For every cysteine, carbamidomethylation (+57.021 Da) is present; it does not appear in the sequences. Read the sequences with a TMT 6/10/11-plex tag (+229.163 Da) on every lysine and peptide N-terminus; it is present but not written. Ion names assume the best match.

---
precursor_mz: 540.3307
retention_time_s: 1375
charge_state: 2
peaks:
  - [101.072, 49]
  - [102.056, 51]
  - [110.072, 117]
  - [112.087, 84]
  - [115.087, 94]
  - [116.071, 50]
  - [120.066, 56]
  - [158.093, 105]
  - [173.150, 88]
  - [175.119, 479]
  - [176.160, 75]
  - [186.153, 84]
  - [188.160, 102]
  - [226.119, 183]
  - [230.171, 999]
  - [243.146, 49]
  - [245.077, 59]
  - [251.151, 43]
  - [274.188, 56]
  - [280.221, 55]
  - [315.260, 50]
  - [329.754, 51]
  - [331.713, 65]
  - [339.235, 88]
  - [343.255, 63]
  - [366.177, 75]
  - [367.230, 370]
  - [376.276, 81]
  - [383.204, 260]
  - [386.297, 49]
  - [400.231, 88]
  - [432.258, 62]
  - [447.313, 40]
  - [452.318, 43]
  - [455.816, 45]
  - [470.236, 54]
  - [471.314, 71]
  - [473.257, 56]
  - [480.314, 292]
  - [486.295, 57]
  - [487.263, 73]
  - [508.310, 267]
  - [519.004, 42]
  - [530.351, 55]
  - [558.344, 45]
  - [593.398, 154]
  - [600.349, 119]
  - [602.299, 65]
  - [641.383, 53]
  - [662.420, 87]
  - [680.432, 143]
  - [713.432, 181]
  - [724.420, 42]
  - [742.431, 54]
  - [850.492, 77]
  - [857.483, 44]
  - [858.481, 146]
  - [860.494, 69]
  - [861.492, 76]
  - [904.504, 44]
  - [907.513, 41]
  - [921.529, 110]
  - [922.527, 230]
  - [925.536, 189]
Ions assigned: imm. Q 101.07, imm. H 110.07, imm. R-NH3 112.09, y1-NH3 158.09, y1 175.12, tag ion 230.17, b4-H2O++ 331.71, a1 339.24, b1 367.23, y3-NH3 383.20, y3 400.23, a2 452.32, y4-NH3 470.24, b2 480.31, y4 487.26, b3 593.40, y5 600.35, b4-H2O 662.42, b4 680.43, y6 713.43
Interpretation: HLLSPQR
Match confidence: 99%
PTMs: only the fixed ones
Formula: C45[13C]4H83N14[15N]O12
Calculated mass: 1078.6450 Da
Precursor mass error: +1.7 ppm
Explained intensity: 53%
Bonds covered: 5 of 6
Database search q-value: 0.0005
Source protein: Laminin subunit alpha-2 (Lama2, Q60675)
Residues: 1617-1623

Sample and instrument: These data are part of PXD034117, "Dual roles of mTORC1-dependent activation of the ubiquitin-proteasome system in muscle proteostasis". The biological material was derived from Mus musculus. The sample: material: skeletal muscle. The enzyme used for digestion was trypsin. Instrument used: Q Exactive HF.